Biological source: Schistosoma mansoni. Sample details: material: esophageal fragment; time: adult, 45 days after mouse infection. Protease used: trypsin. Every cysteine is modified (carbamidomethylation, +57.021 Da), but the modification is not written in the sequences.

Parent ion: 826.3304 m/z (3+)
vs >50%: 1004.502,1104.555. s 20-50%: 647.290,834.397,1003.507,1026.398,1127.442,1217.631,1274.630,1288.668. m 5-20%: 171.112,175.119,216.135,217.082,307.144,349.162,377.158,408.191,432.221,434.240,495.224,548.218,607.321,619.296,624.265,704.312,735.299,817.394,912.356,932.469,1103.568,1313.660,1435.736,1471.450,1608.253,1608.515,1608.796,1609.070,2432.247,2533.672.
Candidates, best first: {"GIDCSEETETDLTNCQESTCK": "90%"}
Modified residues: only the fixed ones
Precursor error: +0.7 ppm
Share of listed intensity explained: 22%
Neutral mass: 2475.969 Da
Residues the ladder does not order: G1-I2, D3-L12, C15-Q16, C20-K21
Fragment assignments: 171.112 [b_2], 307.144 [y_2], 408.191 [y_3], 495.224 [y_4], 624.265 [y_5], 735.299 [y_6-NH3], 912.356 [y_7], 1026.398 [y_8], 1127.442 [y_9]